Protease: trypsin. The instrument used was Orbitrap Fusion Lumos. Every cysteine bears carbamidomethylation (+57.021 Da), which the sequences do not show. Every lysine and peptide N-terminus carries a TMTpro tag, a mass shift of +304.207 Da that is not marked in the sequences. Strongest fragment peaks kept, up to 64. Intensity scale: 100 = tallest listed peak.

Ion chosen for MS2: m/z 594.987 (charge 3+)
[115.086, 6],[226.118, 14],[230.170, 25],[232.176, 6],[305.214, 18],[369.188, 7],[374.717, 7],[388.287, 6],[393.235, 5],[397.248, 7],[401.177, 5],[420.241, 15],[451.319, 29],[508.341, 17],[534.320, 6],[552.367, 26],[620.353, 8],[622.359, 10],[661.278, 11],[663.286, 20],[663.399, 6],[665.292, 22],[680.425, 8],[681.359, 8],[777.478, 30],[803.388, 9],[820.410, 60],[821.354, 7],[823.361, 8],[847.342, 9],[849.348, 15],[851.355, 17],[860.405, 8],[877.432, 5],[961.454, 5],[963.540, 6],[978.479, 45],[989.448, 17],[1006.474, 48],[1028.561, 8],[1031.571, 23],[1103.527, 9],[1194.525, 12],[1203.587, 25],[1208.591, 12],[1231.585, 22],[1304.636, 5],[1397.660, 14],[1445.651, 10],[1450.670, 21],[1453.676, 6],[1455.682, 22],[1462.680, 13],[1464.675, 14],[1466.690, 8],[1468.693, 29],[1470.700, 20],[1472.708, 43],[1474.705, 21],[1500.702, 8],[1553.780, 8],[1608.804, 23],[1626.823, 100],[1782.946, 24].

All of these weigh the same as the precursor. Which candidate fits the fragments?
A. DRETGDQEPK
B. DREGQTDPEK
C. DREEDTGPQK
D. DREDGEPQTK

Answer: D

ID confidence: almost certain, 99%
Matched peaks:
  451.319 y1
  552.367 y2
  680.425 y3
  777.478 y4
  963.540 y6
  420.241 b1
  820.410 b4
  877.432 b5
  1006.474 b6
  1103.527 b7
  1231.585 b8
  663.399 y3-NH3
  803.388 b4-NH3
  860.405 b5-NH3
  989.448 b6-NH3
  978.479 a6
  1203.587 a8
  1782.946 p
  401.177 internal RED
  305.214 whole tag